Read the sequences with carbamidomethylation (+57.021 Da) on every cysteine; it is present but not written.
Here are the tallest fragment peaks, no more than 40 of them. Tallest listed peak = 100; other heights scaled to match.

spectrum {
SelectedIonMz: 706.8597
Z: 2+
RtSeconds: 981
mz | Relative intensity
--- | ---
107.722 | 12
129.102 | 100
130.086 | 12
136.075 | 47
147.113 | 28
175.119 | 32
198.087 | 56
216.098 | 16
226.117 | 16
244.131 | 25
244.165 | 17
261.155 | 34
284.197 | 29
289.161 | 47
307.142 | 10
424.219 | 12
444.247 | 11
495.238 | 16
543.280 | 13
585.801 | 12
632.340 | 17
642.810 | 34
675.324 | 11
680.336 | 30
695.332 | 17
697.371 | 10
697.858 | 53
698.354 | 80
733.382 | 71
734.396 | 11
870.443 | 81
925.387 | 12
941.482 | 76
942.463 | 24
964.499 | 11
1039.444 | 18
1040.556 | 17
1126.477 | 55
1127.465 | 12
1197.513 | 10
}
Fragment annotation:
175.119 y1
289.161 y2
632.340 y5
733.382 y6
870.443 y7
941.482 y8
1040.556 y9
642.810 y11^2+
244.131 b2
543.280 b5
680.336 b6
226.117 b2-18
697.858 parent-18^2+
698.354 parent-17^2+
Rank 1: KDEVAHTLTENR
Assignment confidence: firm, 99%
Modified residues: none
Molecular formula: C58H97N19O22
Calculated mass: 1411.7056 Da
Error: -0.5 ppm
Intensity explained: 49%
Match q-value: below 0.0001
Precursor neutral mass: 1411.705 Da
Order taken from the database: L8-E10

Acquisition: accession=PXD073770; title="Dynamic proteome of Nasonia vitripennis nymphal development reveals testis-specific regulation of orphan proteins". The specimen is from Nasonia vitripennis. Enzyme used for proteolysis: trypsin. The experiment used Q Exactive HF as its mass spectrometer.